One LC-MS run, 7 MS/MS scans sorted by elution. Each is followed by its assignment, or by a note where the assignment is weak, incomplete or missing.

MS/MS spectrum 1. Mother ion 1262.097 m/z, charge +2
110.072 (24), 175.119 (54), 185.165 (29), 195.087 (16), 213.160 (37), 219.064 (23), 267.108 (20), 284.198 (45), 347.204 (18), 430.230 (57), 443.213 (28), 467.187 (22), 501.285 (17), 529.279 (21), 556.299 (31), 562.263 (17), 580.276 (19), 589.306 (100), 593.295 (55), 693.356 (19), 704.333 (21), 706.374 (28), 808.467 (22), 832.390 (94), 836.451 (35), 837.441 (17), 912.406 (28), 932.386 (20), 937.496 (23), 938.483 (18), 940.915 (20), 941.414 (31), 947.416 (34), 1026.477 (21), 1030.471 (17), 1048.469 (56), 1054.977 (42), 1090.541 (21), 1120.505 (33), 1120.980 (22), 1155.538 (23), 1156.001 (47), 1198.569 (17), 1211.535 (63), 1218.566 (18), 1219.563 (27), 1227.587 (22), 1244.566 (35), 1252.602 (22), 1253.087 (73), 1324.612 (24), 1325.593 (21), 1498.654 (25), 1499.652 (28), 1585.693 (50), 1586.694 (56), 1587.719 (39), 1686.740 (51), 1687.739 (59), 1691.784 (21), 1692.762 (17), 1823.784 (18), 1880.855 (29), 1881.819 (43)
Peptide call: LVAMGGIGHTSC(+71.04)LYTDQDNQTAR selected as M+1
ID confidence: very strong
Molecular formula: C104H168N32O37S2
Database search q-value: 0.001
Ion assignments: y1 = 175.119 | y3 = 347.204 | y5 = 589.306 | y6 = 704.333 | y7 = 832.390 | y8 = 947.416 | y9 = 1048.469 | y10 = 1211.535 | y11 = 1324.612 | y12 = 1498.654 | y13 = 1585.693 | y14 = 1686.740 | y15 = 1823.784 | y15^2 = 912.406 | y16^2 = 940.915 | b2 = 213.160 | b3 = 284.198 | b6 = 529.279 | b9 = 836.451 | b10 = 937.496 | b12 = 1198.569 | a2 = 185.165 | a6 = 501.285 | precursor-18^2 = 1252.602 | precursor-17^2 = 1253.087 | GH internal = 195.087 | imm(H) = 110.072 | y16^2 iso1 = 941.414 | y12 iso1 = 1499.652 | y13 iso1 = 1586.694 | y14 iso1 = 1687.739

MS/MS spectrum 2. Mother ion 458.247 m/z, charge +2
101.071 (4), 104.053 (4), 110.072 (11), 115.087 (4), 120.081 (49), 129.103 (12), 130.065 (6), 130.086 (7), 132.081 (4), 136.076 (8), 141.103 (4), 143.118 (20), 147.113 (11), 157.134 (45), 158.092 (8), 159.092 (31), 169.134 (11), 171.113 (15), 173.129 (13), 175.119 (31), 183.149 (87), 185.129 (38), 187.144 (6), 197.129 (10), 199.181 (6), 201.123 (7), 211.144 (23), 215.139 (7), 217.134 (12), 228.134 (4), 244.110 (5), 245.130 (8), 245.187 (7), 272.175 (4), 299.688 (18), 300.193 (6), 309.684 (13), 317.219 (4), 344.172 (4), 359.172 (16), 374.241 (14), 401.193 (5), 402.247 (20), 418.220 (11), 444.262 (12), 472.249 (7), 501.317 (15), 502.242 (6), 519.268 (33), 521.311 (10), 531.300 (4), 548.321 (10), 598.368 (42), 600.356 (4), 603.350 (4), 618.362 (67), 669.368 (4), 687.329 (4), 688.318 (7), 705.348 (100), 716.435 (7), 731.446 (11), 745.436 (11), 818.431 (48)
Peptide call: PLWTGWR
ID confidence: very strong
Molecular formula: C45H62N12O9
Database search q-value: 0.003
Ion assignments: y1 = 175.119 | y3 = 418.220 | y4 = 519.268 | y5 = 705.348 | y6 = 818.431 | b2 = 211.144 | y1-17 = 158.092 | y2-17 = 344.172 | y3-17 = 401.193 | y4-17 = 502.242 | y5-17 = 688.318 | a2 = 183.149 | imm(W) = 159.092

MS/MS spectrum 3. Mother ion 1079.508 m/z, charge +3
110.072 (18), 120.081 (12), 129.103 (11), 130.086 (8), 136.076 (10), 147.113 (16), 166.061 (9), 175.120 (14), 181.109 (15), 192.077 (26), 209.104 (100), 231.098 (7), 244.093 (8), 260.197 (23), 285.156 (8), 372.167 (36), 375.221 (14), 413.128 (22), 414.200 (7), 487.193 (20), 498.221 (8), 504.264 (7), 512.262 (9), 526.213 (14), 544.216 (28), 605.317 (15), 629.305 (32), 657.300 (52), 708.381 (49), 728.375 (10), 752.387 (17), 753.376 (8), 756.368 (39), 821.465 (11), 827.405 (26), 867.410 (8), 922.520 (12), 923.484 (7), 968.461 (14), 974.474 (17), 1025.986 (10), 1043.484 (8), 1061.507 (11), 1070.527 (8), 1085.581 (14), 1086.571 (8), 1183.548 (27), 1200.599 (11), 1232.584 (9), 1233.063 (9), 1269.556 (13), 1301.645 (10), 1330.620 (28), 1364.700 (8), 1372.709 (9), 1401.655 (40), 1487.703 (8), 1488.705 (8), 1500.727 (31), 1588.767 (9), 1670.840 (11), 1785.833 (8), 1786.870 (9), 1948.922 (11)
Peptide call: EEGDLQVGINEPYAMTDATDYTLPVHAER selected as M+2
ID confidence: very strong
Molecular formula: C139H212N36O51S
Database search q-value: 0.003
Ion assignments: y1 = 175.120 | y4 = 512.262 | y6 = 708.381 | y7 = 821.465 | y8 = 922.520 | y9 = 1085.581 | y10 = 1200.599 | y11 = 1301.645 | y12 = 1372.709 | y13 = 1487.703 | y14 = 1588.767 | y18^2 = 1025.986 | y22^2 = 1232.584 | y27^2 = 1488.705 | b5 = 544.216 | y17-18^2 = 968.461 | b4-18 = 413.128 | b5-18 = 526.213 | a2 = 231.098 | QVG internal = 285.156 | GDLQ internal = 414.200 | imm(H) = 110.072 | imm(Y) = 136.076

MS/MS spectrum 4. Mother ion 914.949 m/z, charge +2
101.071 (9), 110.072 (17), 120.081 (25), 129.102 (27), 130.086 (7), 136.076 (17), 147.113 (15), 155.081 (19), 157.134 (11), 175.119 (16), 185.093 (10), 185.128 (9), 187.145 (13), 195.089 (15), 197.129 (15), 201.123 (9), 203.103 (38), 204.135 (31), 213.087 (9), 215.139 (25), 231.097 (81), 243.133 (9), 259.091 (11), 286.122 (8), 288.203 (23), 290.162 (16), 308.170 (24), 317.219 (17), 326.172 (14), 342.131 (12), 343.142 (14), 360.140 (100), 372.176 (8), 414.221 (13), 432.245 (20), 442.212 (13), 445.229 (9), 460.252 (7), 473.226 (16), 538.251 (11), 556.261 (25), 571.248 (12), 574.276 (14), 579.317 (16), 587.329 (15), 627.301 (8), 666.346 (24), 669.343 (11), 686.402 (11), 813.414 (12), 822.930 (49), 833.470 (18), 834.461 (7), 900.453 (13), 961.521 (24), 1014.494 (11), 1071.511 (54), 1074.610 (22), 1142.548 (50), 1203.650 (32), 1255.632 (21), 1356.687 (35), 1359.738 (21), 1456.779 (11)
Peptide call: TQ(+0.98)EITLAGNSFSFDIGK
ID confidence: very strong
Molecular formula: C81H125N19O29
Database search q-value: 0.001
Ion assignments: y1 = 147.113 | y2 = 204.135 | y3 = 317.219 | y4 = 432.245 | y5 = 579.317 | y6 = 666.346 | y7 = 813.414 | y8 = 900.453 | y9 = 1014.494 | y10 = 1071.511 | y11 = 1142.548 | y12 = 1255.632 | y13 = 1356.687 | b2 = 231.097 | b3 = 360.140 | b4 = 473.226 | b5 = 574.276 | y1-18 = 129.102 | y1-17 = 130.086 | y8-17^2 = 442.212 | b2-18 = 213.087 | b3-18 = 342.131 | b5-18 = 556.261 | b6-18 = 669.343 | a2 = 203.103 | a4 = 445.229 | LA-28 internal = 157.134 | LA internal = 185.128 | IT-28 internal = 187.145 | IT-18 internal = 197.129 | IT internal = 215.139 | EI internal = 243.133 | Q(+0.98)E internal = 259.091 | Q(+0.98)EI internal = 372.176 | imm(F) = 120.081

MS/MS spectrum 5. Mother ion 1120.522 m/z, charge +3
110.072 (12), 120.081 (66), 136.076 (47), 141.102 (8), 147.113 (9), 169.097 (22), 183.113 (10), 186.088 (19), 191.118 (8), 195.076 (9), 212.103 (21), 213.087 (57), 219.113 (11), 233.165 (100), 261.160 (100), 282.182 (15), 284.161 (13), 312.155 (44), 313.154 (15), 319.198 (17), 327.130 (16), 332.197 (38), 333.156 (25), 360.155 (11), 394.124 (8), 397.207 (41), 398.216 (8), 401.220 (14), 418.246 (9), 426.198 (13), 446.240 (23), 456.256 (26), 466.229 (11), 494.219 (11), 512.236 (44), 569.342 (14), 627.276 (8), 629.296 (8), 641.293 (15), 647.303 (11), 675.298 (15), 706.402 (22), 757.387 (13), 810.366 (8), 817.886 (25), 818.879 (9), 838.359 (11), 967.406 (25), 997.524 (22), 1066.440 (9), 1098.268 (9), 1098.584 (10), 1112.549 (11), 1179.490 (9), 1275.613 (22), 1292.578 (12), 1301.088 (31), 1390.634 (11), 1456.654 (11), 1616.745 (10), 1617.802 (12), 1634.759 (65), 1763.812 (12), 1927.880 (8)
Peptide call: IFANPDVPALDDYYEPFDYDYQHLHTAK selected as M+2
ID confidence: very strong
Molecular formula: C157H213N35O48
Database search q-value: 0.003
Ion assignments: y1 = 147.113 | y3 = 319.198 | y4 = 456.256 | y5 = 569.342 | y6 = 706.402 | y8 = 997.524 | y9 = 1112.549 | y10 = 1275.613 | y11 = 1390.634 | y13 = 1634.759 | y13^2 = 817.886 | y14 = 1763.812 | y21^2 = 1301.088 | y24^2 = 1456.654 | b2 = 261.160 | b3 = 332.197 | b4 = 446.240 | b7 = 757.387 | y13-18 = 1616.745 | y21-17^2 = 1292.578 | b6-17 = 641.293 | a2 = 233.165 | a4 = 418.246 | PA-28 internal = 141.102 | PA internal = 169.097 | AN internal = 186.088 | FA-28 internal = 191.118 | NP internal = 212.103 | PD internal = 213.087 | FA internal = 219.113 | PAL internal = 282.182 | PDV internal = 312.155 | NPD internal = 327.130 | FAN internal = 333.156 | PFD internal = 360.155 | DDY internal = 394.124 | PALD internal = 397.207 | NPDV internal = 426.198 | PALDD internal = 512.236 | PALDDY internal = 675.298 | imm(H) = 110.072 | imm(F) = 120.081 | imm(Y) = 136.076

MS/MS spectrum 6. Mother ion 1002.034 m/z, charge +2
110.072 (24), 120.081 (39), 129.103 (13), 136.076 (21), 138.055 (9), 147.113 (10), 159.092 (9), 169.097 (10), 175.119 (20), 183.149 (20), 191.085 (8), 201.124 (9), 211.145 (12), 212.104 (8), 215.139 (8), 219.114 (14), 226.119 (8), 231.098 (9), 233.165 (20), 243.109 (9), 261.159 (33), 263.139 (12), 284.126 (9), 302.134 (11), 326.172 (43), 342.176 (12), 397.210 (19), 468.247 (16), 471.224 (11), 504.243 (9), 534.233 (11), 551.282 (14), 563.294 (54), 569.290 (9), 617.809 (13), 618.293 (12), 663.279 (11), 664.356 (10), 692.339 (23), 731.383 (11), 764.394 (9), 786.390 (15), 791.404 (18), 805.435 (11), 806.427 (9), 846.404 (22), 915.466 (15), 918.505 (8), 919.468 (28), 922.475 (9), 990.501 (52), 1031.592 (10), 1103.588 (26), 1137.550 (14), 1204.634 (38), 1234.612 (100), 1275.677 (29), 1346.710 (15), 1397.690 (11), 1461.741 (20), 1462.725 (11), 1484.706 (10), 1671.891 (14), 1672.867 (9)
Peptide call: LFAPLDAATLAQVEPQYR
ID confidence: very strong
Molecular formula: C92H143N23O27
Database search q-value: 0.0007
Ion assignments: y1 = 175.119 | y4 = 563.294 | y5 = 692.339 | y6 = 791.404 | y7 = 919.468 | y8 = 990.501 | y9 = 1103.588 | y10 = 1204.634 | y11 = 1275.677 | y12 = 1346.710 | y13 = 1461.741 | y13^2 = 731.383 | y15 = 1671.891 | b2 = 261.159 | a2 = 233.165 | AP internal = 169.097 | PL-28 internal = 183.149 | PL internal = 211.145 | TL internal = 215.139 | FA internal = 219.114 | PQ internal = 226.119 | PLD internal = 326.172 | APLD internal = 397.210 | PLDAA internal = 468.247 | imm(F) = 120.081 | imm(Y) = 136.076

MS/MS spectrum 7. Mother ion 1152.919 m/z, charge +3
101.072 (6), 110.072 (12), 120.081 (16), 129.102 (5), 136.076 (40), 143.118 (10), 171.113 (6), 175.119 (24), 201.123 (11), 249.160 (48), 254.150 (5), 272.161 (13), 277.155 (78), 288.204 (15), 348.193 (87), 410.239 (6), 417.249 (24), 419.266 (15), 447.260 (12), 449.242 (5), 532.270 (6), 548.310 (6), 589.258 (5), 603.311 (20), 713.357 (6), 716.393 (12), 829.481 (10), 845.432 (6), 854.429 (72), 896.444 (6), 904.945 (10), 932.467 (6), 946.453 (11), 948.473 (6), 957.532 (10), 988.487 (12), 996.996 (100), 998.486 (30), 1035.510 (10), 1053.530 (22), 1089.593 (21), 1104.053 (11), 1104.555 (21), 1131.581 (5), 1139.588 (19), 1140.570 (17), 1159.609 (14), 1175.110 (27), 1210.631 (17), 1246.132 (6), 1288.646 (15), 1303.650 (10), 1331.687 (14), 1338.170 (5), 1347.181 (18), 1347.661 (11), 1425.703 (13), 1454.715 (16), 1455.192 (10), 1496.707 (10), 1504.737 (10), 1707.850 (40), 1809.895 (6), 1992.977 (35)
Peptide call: YLAVTSQSNAAAATLPSTPGQHEMAQLLADELR selected as M+2
ID confidence: moderate
Close rivals: YLAVTSQSNAAATALPSTPGQHEMAQLLADELR selected as M+2, very weak
The evidence is split between these peptides.
Ion assignments for the leading candidate: y1 = 175.119 | y2 = 288.204 | y3 = 417.249 | y4 = 532.270 | y5 = 603.311 | y6 = 716.393 | y7 = 829.481 | y8 = 957.532 | y10 = 1159.609 | y11 = 1288.646 | y12 = 1425.703 | y12^2 = 713.357 | y15 = 1707.850 | y15^2 = 854.429 | y16^2 = 904.945 | y17^2 = 948.473 | y18 = 1992.977 | y18^2 = 996.996 | y19^2 = 1053.530 | y20^2 = 1104.053 | y21^2 = 1139.588 | y22^2 = 1175.110 | y23^2 = 1210.631 | y24^2 = 1246.132 | y29^2 = 1504.737 | b2 = 277.155 | b3 = 348.193 | b4 = 447.260 | b5 = 548.310 | b10 = 1035.510 | y15-18^2 = 845.432 | y16-17^2 = 896.444 | y18-17^2 = 988.487 | y26-17^2 = 1338.170 | b9-18 = 946.453 | a2 = 249.160 | a4 = 419.266 | AV-28 internal = 143.118 | AV internal = 171.113 | VT internal = 201.123 | AVT-18 internal = 254.150 | AVT internal = 272.161 | imm(Q) = 101.072 | imm(H) = 110.072 | imm(Y) = 136.076 | y20^2 iso1 = 1104.555

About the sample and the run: Enzyme: trypsin. MS/MS acquired on Q Exactive.